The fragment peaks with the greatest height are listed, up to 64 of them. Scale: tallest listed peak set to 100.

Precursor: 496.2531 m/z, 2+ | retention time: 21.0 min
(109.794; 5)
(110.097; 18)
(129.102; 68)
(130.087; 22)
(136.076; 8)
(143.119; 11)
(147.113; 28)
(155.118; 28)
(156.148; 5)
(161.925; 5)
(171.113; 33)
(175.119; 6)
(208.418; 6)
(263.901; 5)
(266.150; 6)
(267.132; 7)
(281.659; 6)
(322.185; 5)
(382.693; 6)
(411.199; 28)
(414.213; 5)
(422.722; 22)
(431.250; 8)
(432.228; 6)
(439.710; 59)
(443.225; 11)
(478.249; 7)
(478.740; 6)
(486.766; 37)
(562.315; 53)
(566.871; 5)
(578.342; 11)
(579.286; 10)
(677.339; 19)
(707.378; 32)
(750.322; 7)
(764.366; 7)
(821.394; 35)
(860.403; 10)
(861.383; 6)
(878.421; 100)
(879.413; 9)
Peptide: LGGSDC[Carbamidomethyl]RVK (confidence 0.99)
Mods: carbamidomethylation on C6
Elemental formula: C39H70N14O14S
Error: -0.0 ppm
Intensity explained: 64%
Backbone bonds with an ion: 6 of 8
From protein: Aldo-keto reductase family 7 member A3 (AKR7A3, O95154)
Residues: 65-73
Taxon: Homo sapiens
Measured neutral mass: 990.492 Da
Ions assigned:
878.421 → y8
129.102 → y1-H2O
439.710 → y8²⁺
562.315 → y4
821.394 → y7
171.113 → b2
411.199 → y7²⁺
147.113 → y1
130.087 → y1-NH3
677.339 → y5
143.119 → a2
860.403 → y8-H2O
764.366 → y6
382.693 → y6²⁺
281.659 → y4²⁺
861.383 → y8-NH3

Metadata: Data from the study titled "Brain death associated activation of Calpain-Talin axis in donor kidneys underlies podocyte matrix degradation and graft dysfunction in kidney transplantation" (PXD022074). The material is from Homo sapiens. The study asks whether proteolytic degradation of podocyte cytoskeletal proteins in kidneys donated after brain death relates to post-transplant graft dysfunction. Pooled donor kidney biopsies from suboptimal and good outcome groups were separated by SDS-PAGE, and gel lanes were cut into slices for protein topography and migration analysis (PROTOMAP). Each pool was run in two aliquot lanes. Experimental condition: run type: fraction series; material: kidney cortex biopsy, pooled; fraction: gel slice 16. Cleavage enzyme: trypsin. Instrument = Q Exactive HF.